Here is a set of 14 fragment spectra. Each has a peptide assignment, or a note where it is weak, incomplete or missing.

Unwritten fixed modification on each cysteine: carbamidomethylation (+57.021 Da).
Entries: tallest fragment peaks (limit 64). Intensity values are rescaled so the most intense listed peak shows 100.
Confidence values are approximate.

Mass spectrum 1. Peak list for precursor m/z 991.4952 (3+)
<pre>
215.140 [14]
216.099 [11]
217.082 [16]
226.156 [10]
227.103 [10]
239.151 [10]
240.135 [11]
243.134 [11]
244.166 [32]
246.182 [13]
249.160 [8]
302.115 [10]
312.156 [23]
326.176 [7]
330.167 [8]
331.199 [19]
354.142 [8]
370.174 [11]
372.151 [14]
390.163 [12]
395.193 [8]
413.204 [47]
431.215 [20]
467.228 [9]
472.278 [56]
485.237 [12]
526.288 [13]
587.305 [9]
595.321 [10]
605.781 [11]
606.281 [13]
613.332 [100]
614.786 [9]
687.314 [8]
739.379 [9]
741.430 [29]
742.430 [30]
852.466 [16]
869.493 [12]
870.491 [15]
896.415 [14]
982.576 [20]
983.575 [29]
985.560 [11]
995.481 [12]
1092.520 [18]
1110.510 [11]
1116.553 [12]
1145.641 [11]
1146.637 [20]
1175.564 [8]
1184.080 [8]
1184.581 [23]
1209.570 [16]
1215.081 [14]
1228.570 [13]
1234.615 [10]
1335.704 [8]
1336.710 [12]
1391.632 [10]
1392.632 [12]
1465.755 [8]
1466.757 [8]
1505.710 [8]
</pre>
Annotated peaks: none
Possible peptides: no confident match

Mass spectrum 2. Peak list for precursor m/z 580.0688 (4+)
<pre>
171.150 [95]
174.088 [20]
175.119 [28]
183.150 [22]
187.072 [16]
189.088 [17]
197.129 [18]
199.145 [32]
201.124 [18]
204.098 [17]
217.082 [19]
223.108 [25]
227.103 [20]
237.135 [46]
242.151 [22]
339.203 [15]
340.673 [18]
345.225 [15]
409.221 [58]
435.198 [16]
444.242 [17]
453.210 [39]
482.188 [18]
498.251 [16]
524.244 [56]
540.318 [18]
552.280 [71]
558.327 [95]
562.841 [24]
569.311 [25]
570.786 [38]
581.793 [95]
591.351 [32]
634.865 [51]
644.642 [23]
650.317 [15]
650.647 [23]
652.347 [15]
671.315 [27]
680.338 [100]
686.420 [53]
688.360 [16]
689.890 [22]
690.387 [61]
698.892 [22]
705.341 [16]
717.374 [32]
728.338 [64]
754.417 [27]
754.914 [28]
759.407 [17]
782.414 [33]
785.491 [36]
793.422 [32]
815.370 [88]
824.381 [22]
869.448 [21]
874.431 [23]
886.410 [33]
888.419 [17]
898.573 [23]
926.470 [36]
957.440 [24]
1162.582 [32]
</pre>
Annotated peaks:
680.338 → b6
558.327 → y6
552.280 → b5
690.387 → y14-17^2
686.420 → y7
634.865 → y13^2
237.135 → b2
453.210 → b4
785.491 → y8
793.422 → b7
591.351 → y12^2
754.914 → y15-17^2 13C
754.417 → y15-17^2
562.841 → y11^2
898.573 → y9
698.892 → y14^2
689.890 → y14-18^2
540.318 → y6-18
340.673 → b6^2
444.242 → y5-17
435.198 → b4-18
652.347 → a6
Possible peptides:
1) VHSEVQLQQSGPELVKPGASVK: 0.99
Modified residues: none
Chemical formula: C101H169N29O33

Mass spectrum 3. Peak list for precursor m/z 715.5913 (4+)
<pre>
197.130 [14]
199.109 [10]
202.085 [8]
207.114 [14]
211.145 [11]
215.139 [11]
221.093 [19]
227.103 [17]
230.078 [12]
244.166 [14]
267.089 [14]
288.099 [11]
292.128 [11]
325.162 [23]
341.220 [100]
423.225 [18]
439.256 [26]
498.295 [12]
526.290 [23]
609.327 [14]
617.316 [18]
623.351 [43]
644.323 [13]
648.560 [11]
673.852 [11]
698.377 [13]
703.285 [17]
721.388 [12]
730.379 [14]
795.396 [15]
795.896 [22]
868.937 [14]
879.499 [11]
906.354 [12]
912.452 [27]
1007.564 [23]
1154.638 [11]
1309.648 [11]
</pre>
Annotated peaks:
341.220 → y3
623.351 → y6
912.452 → y15^2
526.290 → y5
1007.564 → y9
795.896 → y13^2 13C
221.093 → internal YG
703.285 → b7
795.396 → y13^2
868.937 → y14^2
244.166 → y2
230.078 → internal DN
906.354 → b9-17
879.499 → y8
1154.638 → y10
202.085 → internal DN-28
Possible peptides:
1) ASESVDNYGISFMNW[Trp->Kynurenin]FQQKPGQPPK: 0.40

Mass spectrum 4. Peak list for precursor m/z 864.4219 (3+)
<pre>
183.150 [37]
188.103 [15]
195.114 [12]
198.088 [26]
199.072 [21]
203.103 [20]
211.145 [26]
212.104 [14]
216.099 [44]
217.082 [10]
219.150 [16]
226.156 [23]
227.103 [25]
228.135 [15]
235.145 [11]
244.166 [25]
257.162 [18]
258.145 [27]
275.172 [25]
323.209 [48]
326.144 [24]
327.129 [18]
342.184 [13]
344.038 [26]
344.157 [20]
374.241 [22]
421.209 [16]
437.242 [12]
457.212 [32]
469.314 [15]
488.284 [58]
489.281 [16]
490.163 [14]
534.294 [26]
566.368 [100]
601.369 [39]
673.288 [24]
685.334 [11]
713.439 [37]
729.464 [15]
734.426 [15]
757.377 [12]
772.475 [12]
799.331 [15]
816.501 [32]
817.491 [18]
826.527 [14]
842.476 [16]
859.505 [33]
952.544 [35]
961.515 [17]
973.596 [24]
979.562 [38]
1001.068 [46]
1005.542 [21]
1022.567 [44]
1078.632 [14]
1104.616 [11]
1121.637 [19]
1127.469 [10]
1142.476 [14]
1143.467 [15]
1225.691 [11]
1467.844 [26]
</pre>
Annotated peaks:
488.284 → y4
216.099 → b2
1022.567 → y8
601.369 → y5
859.505 → y7
457.212 → internal PIMD
258.145 → y2-17
198.088 → b2-18
275.172 → y2
326.144 → b3-18
673.288 → internal PIMDTD
374.241 → y3
199.072 → b2-17
1005.542 → y8-17
344.157 → b3
1121.637 → y9
327.129 → b3-17
257.162 → y2-18
842.476 → y7-17
1143.467 → b11-17
188.103 → a2
1142.476 → b11-18
342.184 → internal PIM
772.475 → y6
1104.616 → y9-17
685.334 → b6
Possible peptides:
1) NTQPIMDTDGSYFVYSK[Carbamyl]LNVQK: 0.90
Modified residues: carbamylation on K17
Chemical formula: C114H175N29O38S

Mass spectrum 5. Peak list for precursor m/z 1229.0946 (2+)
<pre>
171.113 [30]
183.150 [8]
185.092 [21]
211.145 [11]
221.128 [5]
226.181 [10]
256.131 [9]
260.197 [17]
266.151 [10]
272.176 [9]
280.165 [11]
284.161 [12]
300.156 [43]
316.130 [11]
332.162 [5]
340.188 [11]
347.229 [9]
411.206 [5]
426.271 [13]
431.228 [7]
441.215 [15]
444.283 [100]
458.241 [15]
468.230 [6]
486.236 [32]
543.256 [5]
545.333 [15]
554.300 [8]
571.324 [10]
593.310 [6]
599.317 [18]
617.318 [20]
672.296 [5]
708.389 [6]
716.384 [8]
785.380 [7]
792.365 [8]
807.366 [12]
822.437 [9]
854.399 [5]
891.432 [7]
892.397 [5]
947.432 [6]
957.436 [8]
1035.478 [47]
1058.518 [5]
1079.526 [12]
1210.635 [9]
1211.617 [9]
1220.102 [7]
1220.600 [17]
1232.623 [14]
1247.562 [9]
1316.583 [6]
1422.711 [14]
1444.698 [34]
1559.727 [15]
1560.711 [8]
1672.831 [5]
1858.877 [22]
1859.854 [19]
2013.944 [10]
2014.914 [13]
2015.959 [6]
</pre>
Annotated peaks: none
Possible peptides: unidentified

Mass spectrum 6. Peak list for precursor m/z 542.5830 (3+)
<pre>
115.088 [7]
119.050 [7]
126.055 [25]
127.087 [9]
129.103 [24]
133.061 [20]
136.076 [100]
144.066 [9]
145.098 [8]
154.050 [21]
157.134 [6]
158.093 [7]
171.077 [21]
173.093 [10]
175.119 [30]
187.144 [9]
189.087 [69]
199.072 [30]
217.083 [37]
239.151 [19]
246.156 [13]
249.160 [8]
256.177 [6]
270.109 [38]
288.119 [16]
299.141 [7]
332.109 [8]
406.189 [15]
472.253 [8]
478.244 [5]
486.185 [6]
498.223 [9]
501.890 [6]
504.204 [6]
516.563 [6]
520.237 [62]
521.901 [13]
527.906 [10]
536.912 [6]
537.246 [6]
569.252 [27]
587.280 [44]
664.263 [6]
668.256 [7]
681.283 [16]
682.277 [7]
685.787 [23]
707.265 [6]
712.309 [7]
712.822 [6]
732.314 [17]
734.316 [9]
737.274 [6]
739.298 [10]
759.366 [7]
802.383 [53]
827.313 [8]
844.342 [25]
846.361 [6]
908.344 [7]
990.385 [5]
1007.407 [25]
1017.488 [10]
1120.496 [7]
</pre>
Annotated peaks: none
Possible peptides: no reliable match

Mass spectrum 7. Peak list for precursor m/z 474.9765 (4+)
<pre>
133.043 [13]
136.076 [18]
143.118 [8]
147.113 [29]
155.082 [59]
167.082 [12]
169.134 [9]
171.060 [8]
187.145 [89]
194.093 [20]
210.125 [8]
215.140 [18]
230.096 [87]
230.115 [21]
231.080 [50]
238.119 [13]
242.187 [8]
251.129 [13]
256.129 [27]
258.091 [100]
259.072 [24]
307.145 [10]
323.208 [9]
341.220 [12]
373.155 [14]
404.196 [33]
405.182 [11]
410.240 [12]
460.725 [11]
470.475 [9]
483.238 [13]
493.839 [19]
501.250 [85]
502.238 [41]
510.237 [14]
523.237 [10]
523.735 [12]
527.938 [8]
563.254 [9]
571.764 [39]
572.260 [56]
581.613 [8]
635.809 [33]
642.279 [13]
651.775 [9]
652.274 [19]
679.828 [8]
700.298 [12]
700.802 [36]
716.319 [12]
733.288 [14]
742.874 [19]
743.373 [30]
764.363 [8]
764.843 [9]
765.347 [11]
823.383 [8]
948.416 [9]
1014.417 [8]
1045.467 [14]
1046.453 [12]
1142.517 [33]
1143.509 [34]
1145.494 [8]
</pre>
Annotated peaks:
155.082 → b2
572.260 → y10^2
700.802 → y12^2
1143.509 → y10
256.129 → b3
652.274 → y11^2
510.237 → y13^3
238.119 → b3-18
133.043 → imm C(cam)
1046.453 → y9
523.735 → y9^2
765.347 → y13^2 13C
460.725 → y16^4
563.254 → y10-18^2
470.475 → p-18^4
764.843 → y13^2
581.613 → y15^3
Possible peptides:
1) GPTIKPCPP[Oxidation]CKCPAPNS: 0.15
2) GPTIKPCPPCKCP[Oxidation]APNS: 0.15
3) GPTIKPCPPCKCPAP[Oxidation]NS: 0.10

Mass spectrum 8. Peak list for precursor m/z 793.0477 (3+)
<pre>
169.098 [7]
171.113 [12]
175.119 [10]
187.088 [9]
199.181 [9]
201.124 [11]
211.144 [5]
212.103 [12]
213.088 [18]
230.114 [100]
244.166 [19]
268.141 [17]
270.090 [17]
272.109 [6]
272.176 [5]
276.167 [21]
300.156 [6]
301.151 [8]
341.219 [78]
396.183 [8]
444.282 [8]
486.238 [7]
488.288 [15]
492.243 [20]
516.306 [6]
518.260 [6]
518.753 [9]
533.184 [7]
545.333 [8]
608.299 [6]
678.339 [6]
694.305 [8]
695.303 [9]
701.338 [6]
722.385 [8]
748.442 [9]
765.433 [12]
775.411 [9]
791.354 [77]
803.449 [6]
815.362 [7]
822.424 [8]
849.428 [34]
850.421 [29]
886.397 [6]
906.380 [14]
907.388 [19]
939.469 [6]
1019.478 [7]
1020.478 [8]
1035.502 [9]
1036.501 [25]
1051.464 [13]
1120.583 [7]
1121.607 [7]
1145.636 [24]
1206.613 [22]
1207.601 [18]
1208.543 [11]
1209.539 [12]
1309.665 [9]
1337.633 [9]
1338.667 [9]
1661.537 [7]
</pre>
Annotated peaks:
791.354 → y7
849.428 → b8
276.167 → y2
492.243 → y4
268.141 → b2
175.119 → y1
1035.502 → b9
396.183 → y7^2
694.305 → y6
486.238 → internal GLEW
300.156 → internal GLE
518.260 → b9^2
Possible peptides:
1) Q[Ammonia-loss]RPGQGLEWIGMIHPSDSETR: 0.20
2) QRPGQ[Ammonia-loss]GLEWIGMIHPSDSETR: 0.15

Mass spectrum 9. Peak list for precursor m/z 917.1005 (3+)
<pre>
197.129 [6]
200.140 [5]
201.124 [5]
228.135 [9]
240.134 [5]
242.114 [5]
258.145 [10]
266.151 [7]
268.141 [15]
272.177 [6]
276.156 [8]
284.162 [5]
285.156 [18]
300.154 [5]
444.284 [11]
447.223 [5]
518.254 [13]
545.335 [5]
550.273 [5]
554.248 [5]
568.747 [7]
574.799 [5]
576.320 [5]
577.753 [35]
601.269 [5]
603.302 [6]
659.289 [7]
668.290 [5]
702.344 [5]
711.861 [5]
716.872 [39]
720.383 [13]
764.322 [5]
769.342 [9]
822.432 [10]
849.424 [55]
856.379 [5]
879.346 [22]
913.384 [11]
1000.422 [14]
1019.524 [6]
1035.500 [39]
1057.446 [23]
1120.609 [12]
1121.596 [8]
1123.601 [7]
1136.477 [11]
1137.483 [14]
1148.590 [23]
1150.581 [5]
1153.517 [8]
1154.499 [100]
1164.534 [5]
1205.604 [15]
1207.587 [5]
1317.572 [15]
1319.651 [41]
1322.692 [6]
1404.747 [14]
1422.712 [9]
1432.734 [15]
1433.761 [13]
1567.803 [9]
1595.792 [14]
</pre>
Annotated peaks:
849.424 → b8
1319.651 → y24^2
1035.500 → b9
1148.590 → b10
268.141 → b2
1205.604 → b11
1137.483 → y11-17 13C
518.254 → b9^2
720.383 → b7
1136.477 → y11-17
258.145 → y2-18
276.156 → y2
1153.517 → y11
568.747 → y11-17^2
603.302 → b11^2
574.799 → b10^2
242.114 → internal PGS
300.154 → internal GLE
550.273 → b5
764.322 → y14-17^2
1164.534 → y21^2
Possible peptides:
1) Q[Ammonia-loss]RPGQGLEWIGDIYPGSGSTNYNEK: 0.25
2) QRPGQ[Ammonia-loss]GLEWIGDIYPGSGSTNYNEK: 0.10

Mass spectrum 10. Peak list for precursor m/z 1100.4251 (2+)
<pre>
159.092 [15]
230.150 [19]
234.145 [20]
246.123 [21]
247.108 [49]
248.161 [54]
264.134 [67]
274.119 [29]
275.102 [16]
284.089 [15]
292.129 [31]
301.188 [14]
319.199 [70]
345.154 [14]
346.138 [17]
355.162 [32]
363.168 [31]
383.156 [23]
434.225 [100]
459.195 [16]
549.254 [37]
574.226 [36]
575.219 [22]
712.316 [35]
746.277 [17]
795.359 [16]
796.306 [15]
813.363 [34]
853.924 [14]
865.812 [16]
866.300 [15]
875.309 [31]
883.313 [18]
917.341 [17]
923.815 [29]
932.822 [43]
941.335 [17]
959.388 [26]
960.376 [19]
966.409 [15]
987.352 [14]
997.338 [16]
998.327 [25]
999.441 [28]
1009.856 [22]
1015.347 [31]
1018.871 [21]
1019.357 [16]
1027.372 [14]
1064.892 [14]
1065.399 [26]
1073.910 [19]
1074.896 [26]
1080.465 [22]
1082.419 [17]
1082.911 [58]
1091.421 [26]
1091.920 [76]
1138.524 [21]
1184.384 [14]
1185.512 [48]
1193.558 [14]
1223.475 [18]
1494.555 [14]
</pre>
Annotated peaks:
434.225 → y4
1091.920 → p-17^2
319.199 → y3
264.134 → a2
248.161 → y2
1185.512 → y10
549.254 → y5
574.226 → b5-18
712.316 → y6
813.363 → y7
292.129 → b2
1015.347 → b9
363.168 → b3
274.119 → b2-18
999.441 → y8
1091.421 → p-18^2
998.327 → b9-17
230.150 → y2-18
746.277 → b7-17
346.138 → b3-17
459.195 → b4-18
795.359 → y7-18
275.102 → b2-17
997.338 → b9-18
159.092 → imm W
796.306 → y14-17^2
345.154 → b3-18
1494.555 → y13
301.188 → y3-18
1184.384 → b11-17
987.352 → a9
Possible peptides:
1) QYANDNGVDGEWTYDDATK + a calcium ion in place of two protons (+37.947 Da) (site open): 0.90

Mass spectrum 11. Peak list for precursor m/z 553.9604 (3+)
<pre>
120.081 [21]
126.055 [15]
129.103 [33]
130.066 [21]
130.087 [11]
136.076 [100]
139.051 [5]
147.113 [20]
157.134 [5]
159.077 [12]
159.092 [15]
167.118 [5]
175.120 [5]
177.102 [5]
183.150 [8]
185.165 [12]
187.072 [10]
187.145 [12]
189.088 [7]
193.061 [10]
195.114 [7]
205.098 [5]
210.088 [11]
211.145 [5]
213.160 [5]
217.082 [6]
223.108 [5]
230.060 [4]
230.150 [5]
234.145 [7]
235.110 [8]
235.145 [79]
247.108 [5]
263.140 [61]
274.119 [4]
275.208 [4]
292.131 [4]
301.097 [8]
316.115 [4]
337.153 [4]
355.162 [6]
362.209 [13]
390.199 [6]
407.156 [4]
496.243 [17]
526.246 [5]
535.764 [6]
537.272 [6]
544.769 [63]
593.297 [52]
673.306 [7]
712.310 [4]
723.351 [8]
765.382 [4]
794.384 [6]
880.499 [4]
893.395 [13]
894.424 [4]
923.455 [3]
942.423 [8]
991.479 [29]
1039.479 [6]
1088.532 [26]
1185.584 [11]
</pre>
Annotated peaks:
136.076 → imm Y
235.145 → a2
544.769 → y9^2
263.140 → b2
593.297 → y10^2
129.103 → y1-18
991.479 → y8
1088.532 → y9
147.113 → y1
496.243 → y8^2
362.209 → b3
185.165 → internal VL-28
1185.584 → y10
130.087 → y1-17
183.150 → internal LP-28
195.114 → internal PP
535.764 → y9-18^2
230.150 → internal TK
211.145 → internal LP
213.160 → internal VL
167.118 → internal PP-28
275.208 → y2
894.424 → y7
765.382 → y6
Possible peptides:
1) VYVLPPPEEEMTKK: 0.99
Modified residues: none
Chemical formula: C76H122N16O23S

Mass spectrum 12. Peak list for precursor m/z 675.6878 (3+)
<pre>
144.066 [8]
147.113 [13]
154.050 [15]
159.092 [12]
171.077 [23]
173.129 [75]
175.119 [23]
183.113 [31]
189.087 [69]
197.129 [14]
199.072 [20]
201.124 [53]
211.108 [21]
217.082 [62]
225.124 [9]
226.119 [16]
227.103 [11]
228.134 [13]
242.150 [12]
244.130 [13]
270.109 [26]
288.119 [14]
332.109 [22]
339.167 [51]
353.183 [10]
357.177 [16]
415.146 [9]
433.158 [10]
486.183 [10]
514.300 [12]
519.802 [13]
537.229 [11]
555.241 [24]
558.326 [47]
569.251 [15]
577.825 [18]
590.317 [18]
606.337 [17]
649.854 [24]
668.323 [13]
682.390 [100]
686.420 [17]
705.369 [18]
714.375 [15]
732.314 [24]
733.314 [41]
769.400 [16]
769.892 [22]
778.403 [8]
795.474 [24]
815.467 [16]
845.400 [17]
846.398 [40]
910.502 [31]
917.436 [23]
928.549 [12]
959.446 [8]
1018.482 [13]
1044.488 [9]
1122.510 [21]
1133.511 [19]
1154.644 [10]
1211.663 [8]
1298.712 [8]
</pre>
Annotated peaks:
201.124 → a2
339.167 → b3-18
558.326 → y6
649.854 → y13^2
769.892 → y15-17^2
211.108 → b2-18
705.369 → y14-18^2
577.825 → y11^2
606.337 → y12^2
686.420 → y7
815.467 → y8
357.177 → b3
769.400 → y15-18^2
226.119 → internal PGA
714.375 → y14^2
147.113 → y1
928.549 → y9
1154.644 → y11
1211.663 → y12
778.403 → y15^2
Possible peptides:
1) EVQLQQ[Deamidated]SGPELEKPGASVK: 0.90
2) EVQLQ[Deamidated]QSGPELEKPGASVK: 0.10
Modified residues: deamidation on Q6
Chemical formula: C87H145N23O32

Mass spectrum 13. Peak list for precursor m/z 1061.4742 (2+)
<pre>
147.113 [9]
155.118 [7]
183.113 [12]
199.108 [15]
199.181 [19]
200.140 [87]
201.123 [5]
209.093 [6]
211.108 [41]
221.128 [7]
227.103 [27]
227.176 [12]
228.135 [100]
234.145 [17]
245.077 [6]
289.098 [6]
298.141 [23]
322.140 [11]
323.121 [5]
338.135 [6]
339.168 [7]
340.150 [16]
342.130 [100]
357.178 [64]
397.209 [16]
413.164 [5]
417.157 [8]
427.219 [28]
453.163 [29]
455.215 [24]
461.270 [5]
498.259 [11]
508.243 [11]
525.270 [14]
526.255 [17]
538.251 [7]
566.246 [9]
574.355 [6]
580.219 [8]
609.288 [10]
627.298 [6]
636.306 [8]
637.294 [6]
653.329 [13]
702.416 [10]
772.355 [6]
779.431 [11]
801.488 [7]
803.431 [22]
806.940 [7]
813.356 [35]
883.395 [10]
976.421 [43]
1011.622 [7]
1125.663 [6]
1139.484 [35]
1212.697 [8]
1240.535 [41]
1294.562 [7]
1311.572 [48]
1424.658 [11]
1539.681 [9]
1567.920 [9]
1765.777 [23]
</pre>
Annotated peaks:
342.130 → internal PED
228.135 → b2
200.140 → a2
357.178 → b3
1311.572 → y10
976.421 → y7
1240.535 → y9
211.108 → b2-17
813.356 → y6
1139.484 → y8
227.103 → internal EP
455.215 → internal PEDI
1765.777 → y14
234.145 → y2
526.255 → internal PEDIA
340.150 → b3-17
397.209 → y3
199.108 → internal EP-28
525.270 → y4
653.329 → y5
1424.658 → y11
508.243 → y4-17
883.395 → y14^2
1539.681 → y12
147.113 → y1
566.246 → b5-17
580.219 → internal YCQQ
636.306 → y5-17
417.157 → internal CQQ
339.168 → b3-18
245.077 → internal ED
209.093 → internal EP-18
627.298 → internal PEDIAT
289.098 → internal CQ
Possible peptides:
1) NLEPEDIATYYCQQYSK: 0.99
Modified residues: only the fixed ones
Chemical formula: C93H136N22O33S

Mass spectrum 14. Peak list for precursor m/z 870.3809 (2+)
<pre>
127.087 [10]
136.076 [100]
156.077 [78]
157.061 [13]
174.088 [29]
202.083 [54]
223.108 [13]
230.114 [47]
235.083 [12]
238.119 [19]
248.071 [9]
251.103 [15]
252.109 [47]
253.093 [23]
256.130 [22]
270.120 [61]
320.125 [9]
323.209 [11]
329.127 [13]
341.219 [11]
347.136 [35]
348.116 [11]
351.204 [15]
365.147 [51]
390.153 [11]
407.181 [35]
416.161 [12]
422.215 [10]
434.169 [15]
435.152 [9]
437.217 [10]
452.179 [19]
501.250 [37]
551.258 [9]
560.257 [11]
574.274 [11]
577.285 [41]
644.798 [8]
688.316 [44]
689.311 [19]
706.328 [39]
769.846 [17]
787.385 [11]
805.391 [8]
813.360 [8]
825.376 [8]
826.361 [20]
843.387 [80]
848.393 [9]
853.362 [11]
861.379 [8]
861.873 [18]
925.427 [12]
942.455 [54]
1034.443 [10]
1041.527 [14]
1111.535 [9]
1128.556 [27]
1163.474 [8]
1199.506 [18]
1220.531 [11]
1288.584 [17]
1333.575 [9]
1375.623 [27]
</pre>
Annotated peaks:
136.076 → imm Y
843.387 → y7
156.077 → y1
270.120 → y2
942.455 → y8
202.083 → b2
365.147 → b3
252.109 → y2-18
688.316 → y12^2
577.285 → y5
706.328 → y6
407.181 → y3
347.136 → b3-18
174.088 → a2
1128.556 → y10
1375.623 → y12
253.093 → y2-17
826.361 → y7-17
452.179 → b4
861.873 → p-17^2
1288.584 → y11
769.846 → y13^2
434.169 → b4-18
251.103 → internal SY
1041.527 → y9
223.108 → internal SY-28
925.427 → y8-17
560.257 → y5-17
390.153 → y3-17
348.116 → b3-17
437.217 → internal HEGL
422.215 → internal GLHN
1034.443 → b9
248.071 → internal SC
1111.535 → y10-17
1333.575 → b12
435.152 → b4-17
825.376 → y7-18
861.379 → p-18^2
813.360 → y14^2
1163.474 → b10
644.798 → y11^2
Possible peptides:
1) NSYSCSVVHEGLHNH: 0.99
Modified residues: only the fixed ones
Chemical formula: C72H106N24O25S

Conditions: Proteins were subjected to digestion with trypsin. Recorded with HCD fragmentation (instrument: Q Exactive HF).